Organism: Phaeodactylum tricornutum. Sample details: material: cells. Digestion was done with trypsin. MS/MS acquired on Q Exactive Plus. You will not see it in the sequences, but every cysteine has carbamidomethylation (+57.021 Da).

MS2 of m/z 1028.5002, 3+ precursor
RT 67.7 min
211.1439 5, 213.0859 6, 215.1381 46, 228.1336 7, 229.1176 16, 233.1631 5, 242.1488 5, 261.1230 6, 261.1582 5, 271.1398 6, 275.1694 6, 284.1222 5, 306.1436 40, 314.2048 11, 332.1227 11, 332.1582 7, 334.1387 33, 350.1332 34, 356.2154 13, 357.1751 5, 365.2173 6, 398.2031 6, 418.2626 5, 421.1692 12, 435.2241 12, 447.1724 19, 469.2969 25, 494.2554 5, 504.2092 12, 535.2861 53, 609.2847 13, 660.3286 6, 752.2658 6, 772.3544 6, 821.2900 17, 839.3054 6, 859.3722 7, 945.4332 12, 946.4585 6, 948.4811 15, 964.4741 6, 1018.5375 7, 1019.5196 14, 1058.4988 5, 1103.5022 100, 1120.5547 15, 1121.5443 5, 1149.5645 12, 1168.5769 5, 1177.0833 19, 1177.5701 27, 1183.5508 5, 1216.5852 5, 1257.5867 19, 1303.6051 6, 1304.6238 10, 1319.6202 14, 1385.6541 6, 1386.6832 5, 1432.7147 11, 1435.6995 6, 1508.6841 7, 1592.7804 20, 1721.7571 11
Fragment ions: 418.2626: y4; 948.4811: y8; 1019.5196: y9 +A; 1120.5547: y10 +T; 1508.6841: y13 +DCL; 1177.0833: y21++; 1385.6541: y24++ +EQC; 215.1381: b2 +TL; 314.2048: b3 +V; 1168.5769: y21-NH3++
Ranked matches:
- TLVEQCPTAQAFTKDCLTACLEQALSK	fairly high, 90%
Modifications: only the fixed ones | Molecular formula: C130H215N35O45S3 | Theoretical neutral mass: 3082.4773 Da | Error: +0.5 ppm | Bonds covered: 8 of 26 | Protein: ABC transporter domain-containing protein (PHATRDRAFT_27838, B7G0T6) | Residues: 60-86 | Taxon: Phaeodactylum tricornutum | Neutral mass: 3082.479 Da | Stretches of unproven order: T1-L2, E4-C6, P7-K14, D15-L17, C20-Q23, A24-K27